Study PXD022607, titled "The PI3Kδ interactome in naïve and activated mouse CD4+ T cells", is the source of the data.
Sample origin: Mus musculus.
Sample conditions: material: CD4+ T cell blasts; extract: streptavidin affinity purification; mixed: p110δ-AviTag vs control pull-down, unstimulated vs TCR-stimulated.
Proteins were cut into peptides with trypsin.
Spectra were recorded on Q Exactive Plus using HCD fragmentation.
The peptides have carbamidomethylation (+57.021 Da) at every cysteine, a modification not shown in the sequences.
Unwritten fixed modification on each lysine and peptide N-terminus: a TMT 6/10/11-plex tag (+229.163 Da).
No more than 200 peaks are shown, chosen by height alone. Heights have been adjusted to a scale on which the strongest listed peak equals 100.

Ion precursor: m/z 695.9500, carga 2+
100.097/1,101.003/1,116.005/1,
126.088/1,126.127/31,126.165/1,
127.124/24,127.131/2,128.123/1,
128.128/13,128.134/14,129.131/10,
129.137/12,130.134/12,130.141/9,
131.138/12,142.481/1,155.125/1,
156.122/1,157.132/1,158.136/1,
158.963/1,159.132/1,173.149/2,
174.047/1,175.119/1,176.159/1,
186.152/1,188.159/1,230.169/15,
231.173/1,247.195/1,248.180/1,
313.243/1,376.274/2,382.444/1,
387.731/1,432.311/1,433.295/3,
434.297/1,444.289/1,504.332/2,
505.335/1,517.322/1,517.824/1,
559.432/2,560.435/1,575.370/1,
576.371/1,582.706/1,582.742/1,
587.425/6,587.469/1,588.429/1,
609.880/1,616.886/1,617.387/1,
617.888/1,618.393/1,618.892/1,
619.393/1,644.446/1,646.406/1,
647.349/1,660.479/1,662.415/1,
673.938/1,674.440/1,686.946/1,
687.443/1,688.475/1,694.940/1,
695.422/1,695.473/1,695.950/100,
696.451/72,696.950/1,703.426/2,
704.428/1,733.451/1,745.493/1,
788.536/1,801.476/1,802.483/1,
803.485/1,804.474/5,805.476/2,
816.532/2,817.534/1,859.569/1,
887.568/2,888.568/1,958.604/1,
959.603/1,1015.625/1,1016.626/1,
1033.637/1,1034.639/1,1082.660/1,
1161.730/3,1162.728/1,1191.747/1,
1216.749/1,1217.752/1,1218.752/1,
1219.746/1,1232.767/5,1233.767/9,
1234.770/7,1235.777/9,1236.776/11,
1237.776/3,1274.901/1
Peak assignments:
376.274,y1 +K
433.295,y2 +G
504.332,y3 +A
575.370,y4 +A
646.406,y5 +A
703.426,y6 +G
804.474,y7 +T
587.425,b1 +K
688.475,b2 +T
745.493,b3 +G
816.532,b4 +A
887.568,b5 +A
444.289,b5++
958.604,b6 +A
1015.625,b7 +G
559.432,a1
660.479,a2
788.536,a4
859.569,a5
686.946,parent-H2O++
695.950,parent++
230.169,cleaved tag
126.127,reporter
127.124,reporter
127.131,reporter
128.123,reporter
128.128,reporter
128.134,reporter
129.131,reporter
129.137,reporter
130.134,reporter
130.141,reporter
131.138,reporter
231.173,cleaved tag iso1
434.297,y2 iso1
505.335,y3 iso1
560.435,a1 iso1
576.371,y4 iso1
588.429,b1 iso1
687.443,parent-H2O++ iso1
696.451,parent++ iso1
696.950,parent++ iso2
704.428,y6 iso1
805.476,y7 iso1
817.534,b4 iso1
888.568,b5 iso1
959.603,b6 iso1
1016.626,b7 iso1
Leading candidate: KTGAAAGK (confidence 99%)
Modified residues: only the fixed ones
Mass error: -4.2 ppm
Share of listed intensity explained: 83%
Backbone bonds with an ion: 7 of 7
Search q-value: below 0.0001
Species: Mus musculus
Stretches of unproven order: none